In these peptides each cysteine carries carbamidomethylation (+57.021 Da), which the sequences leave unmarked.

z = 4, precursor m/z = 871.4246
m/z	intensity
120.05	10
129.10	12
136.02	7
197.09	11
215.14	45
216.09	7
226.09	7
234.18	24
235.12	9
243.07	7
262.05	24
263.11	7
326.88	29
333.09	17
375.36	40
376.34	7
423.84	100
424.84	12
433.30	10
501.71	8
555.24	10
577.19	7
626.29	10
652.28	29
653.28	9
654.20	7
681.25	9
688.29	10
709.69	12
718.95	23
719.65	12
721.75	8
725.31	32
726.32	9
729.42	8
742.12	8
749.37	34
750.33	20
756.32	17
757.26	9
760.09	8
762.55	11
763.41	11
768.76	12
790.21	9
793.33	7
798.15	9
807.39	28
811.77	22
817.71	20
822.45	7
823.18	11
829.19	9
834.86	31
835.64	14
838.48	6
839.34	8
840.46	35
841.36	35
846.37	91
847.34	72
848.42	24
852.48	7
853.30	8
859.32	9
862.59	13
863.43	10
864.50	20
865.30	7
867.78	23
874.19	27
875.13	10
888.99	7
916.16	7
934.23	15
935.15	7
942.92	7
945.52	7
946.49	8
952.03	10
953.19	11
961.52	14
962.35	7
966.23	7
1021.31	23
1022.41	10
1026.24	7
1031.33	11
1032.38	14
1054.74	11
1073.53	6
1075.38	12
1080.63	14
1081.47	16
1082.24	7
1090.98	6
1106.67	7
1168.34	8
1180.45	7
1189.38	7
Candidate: EIDDEDEEKYRPPPAHHNMFSVPPPPILGR
Conf.: 90%
Mods: none
Calculated monoisotopic mass: 3481.6725 Da
Mass error: -0.9 ppm
Cleavages seen: 11 of 29
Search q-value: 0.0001
Precursor neutral mass: 3481.669 Da
Order not fixed by the main ion series: E1-I2, D3-R11, P14-H16, H17-N18, M19-F20, P26-R30
Labelled peaks:
* 120.05 = imm. F
* 136.02 = imm. Y
* 215.14 = a2+
* 243.07 = b2+
* 375.36 = y7++
* 423.84 = y8++ or b7++
* 555.24 = y5+
* 652.28 = y6+
* 653.28 = y6+ isotope
* 725.31 = b18+++
* 749.37 = y7+
* 750.33 = y7+ isotope
* 846.37 = y8+
* 934.23 = y17++
* 945.52 = y9+
* 961.52 = b16++
* 1031.33 = y19++
* 1032.38 = y10+

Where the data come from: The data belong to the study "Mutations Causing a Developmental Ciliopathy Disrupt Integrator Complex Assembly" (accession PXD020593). Organisms in this study: Drosophila melanogaster and Homo sapiens. The sample: strain: S2. Proteolytic enzyme: trypsin. Run on Orbitrap Fusion. Low-resolution MS/MS; allow 0.5 m/z on fragment masses.